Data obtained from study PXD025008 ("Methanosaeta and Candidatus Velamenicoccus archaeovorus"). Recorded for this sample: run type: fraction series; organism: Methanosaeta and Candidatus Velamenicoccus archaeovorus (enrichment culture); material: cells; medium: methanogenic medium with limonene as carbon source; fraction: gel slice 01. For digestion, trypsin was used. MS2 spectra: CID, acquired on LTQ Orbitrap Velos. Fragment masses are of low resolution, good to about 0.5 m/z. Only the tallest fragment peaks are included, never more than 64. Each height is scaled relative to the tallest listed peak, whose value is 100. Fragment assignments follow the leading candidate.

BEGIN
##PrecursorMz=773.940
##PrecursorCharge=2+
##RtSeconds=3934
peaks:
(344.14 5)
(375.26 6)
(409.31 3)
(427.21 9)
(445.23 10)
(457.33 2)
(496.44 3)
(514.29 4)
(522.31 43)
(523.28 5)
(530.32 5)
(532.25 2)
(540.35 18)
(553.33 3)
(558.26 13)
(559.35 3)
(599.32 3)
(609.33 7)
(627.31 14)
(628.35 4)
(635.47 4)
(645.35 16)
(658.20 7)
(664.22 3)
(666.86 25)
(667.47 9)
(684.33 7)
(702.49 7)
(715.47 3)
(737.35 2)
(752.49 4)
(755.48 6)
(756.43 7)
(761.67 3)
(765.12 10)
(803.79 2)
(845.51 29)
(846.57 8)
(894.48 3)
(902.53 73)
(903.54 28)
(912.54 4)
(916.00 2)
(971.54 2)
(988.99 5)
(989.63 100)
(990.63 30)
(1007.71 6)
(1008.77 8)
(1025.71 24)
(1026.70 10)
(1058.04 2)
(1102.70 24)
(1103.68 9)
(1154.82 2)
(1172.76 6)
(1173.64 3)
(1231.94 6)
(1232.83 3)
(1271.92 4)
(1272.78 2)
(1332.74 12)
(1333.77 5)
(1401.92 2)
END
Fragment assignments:
mz,ion
375.26,y3
522.31,y4
635.47,y5
845.51,y7
902.53,y8
989.63,y9
1102.70,y10
1332.74,y12
666.86,y12^2
445.23,b4
558.26,b5
645.35,b6
702.49,b7
912.54,b9
1025.71,b10
1172.76,b11
971.54,y9-H2O
427.21,b4-H2O
540.35,b5-H2O
627.31,b6-H2O
684.33,b7-H2O
894.48,b9-H2O
1007.71,b10-H2O
530.32,a5
765.12,precursor-H2O^2
523.28,y4 iso1
559.35,b5 iso1
846.57,y7 iso1
903.54,y8 iso1
990.63,y9 iso1
1026.70,b10 iso1
1103.68,y10 iso1
1173.64,b11 iso1
1333.77,y12 iso1
Matches:
#1 TITEISGPLIFVEK (high, 99%)
Calculated monoisotopic mass: 1545.8654 Da
Intensity explained: 83%
Bonds covered: 8 of 13
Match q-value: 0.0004
Neutral mass: 1545.865 Da
Residues the ladder does not order: T1-I2, T3-E4, P8-L9, V12-K14